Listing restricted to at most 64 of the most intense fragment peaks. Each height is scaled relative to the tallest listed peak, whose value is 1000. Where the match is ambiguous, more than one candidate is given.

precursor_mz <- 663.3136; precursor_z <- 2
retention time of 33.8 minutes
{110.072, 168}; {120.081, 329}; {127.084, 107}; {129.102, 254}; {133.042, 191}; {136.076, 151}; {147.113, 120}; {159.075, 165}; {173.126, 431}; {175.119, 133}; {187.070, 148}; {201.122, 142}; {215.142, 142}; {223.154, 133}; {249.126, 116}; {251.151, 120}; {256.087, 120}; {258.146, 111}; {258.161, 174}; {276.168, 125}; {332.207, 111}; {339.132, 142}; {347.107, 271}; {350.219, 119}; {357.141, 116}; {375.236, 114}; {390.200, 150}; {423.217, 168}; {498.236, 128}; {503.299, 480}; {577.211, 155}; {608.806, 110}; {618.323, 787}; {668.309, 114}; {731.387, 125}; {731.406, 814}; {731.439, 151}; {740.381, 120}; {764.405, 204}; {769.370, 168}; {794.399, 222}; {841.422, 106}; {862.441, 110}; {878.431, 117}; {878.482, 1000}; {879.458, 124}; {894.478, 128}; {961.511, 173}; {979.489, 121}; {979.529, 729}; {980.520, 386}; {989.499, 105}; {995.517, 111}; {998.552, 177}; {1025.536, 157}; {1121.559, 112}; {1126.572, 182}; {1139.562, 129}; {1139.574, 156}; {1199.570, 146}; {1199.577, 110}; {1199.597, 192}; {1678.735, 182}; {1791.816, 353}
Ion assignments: imm(F) (120.081), imm(C(cam)) (133.042), a2 (159.075), y1 (175.119), b2 (187.070), internal VT (201.122), internal TF (249.126), y2 (276.168), b3 (347.107), y3 (375.236), y4 (503.299), b5-H2O (577.211), y5 (618.323), y6 (731.406), y7 (878.482), y8-H2O (961.511), y8 (979.529), y9-H2O (1121.559), y9 (1139.562)
Proposed peptide: DAC[Carbamidomethyl]TFLDQVTR (confidence 0.99)
Molecular formula: C55H88N16O20S; Calculated monoisotopic mass: 1324.6082 Da; Mass error: +3.4 ppm; Matched intensity: 46%; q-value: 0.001; From protein: Proteasome activator complex subunit 3 (PSME3, A0A095A329); Organism: Schistosoma haematobium; Order not fixed by the main ion series: D1-A2

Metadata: This sample is of Schistosoma haematobium origin. Experimental condition: strain: Egyptian strain. The digest was prepared with trypsin. MS instrument: TripleTOF 5600.